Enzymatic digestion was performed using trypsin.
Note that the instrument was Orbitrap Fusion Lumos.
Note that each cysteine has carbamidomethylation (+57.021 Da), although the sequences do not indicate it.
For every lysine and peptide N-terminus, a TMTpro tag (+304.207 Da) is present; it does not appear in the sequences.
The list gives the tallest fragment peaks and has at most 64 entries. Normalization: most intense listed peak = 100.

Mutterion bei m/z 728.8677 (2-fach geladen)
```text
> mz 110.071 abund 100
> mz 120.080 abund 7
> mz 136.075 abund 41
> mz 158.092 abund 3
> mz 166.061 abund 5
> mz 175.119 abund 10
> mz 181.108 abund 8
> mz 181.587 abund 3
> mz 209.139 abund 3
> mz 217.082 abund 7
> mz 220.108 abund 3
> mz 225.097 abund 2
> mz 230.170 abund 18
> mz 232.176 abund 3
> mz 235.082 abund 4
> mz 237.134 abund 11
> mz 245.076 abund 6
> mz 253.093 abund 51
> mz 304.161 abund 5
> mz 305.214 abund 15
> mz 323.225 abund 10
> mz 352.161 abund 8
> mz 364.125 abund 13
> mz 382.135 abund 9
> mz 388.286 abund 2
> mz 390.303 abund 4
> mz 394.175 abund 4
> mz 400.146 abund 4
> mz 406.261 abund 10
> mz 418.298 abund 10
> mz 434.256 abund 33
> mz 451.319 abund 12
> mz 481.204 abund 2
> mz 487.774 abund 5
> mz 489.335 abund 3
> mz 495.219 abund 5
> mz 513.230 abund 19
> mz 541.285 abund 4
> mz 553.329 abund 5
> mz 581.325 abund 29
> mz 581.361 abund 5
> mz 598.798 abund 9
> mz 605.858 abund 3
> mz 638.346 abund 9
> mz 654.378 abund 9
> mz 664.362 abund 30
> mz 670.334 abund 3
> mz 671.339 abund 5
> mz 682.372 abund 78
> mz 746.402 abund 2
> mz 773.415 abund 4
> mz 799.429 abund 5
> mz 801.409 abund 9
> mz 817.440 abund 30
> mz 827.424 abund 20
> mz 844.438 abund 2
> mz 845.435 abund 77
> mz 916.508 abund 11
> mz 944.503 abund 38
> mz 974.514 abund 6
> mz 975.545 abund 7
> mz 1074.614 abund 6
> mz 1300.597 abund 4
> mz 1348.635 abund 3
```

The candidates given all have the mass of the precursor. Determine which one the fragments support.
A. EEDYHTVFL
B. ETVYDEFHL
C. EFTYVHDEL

Answer: C
Matched b and y ion counts: 1 for A, 1 for B and 8 for C.

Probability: 0.99
Identified fragments: {"imm H": 110.071, "imm F": 120.080, "imm Y": 136.075, "internal VH-CO": 209.139, "internal DE-CO": 217.082, "internal HD-CO": 225.097, "internal VH": 237.134, "internal DE": 245.076, "internal HD": 253.093, "intact tag": 305.214, "internal VHD": 352.161, "internal HDE-H2O": 364.125, "internal HDE": 382.135, "a1": 406.261, "b1": 434.256, "internal VHDE": 481.204, "y4-H2O": 495.219, "y4": 513.230, "b6 2+": 541.285, "a2": 553.329, "b2": 581.325, "b7 2+": 598.798, "a3": 654.378, "b3-H2O": 664.362, "b3": 682.372, "a4": 817.440, "b4-H2O": 827.424, "b4": 845.435, "a5": 916.508, "b5": 944.503}